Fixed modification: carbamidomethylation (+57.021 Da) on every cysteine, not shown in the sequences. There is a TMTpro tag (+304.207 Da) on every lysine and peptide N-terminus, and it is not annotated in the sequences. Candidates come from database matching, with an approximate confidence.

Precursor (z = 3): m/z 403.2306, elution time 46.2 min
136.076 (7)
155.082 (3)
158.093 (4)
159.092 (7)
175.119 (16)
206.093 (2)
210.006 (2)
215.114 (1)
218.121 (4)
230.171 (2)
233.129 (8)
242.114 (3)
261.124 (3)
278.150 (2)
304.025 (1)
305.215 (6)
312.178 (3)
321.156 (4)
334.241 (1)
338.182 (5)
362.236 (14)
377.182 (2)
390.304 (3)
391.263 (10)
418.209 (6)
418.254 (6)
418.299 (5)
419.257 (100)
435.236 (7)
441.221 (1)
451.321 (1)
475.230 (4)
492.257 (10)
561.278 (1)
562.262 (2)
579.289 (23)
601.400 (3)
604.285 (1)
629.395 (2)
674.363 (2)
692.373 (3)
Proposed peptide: GGPLSGPYR
Probability correct: 0.99
Elemental formula: C48[13C]7H87N13[15N]2O15
Calculated mass: 1206.6682 Da
Matched intensity: 86%
Bonds covered: 8 of 8
Order not shown by the fragments: none
Fragment assignments:
Y immonium	136.076
internal GP	155.082
y1-NH3	158.093
y1	175.119
y3^2	218.121
internal PY-CO	233.129
internal SGP	242.114
internal PY	261.124
cleaved tag	305.215
y2-NH3	321.156
a1	334.241
y2	338.182
b1	362.236
a2	391.263
y3-NH3	418.209
b2	419.257
y3	435.236
y4-NH3	475.230
y4	492.257
y5-H2O	561.278
y5-NH3	562.262
y5	579.289
a4	601.400
b4	629.395
y6-H2O	674.363
y6	692.373

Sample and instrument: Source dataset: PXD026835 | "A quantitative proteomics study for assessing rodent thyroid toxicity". The analysed material came from Rattus norvegicus. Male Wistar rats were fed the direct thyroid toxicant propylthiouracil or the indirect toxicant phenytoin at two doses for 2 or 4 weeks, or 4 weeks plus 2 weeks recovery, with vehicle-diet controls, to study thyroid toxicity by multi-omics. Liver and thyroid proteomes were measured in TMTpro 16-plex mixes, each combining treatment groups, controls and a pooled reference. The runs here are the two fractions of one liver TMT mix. Sample conditions: strain: Wistar (RjHan:WI), male; material: liver; fraction: 1. The digestion used trypsin. Instrument: Q Exactive HF; fragmentation: HCD.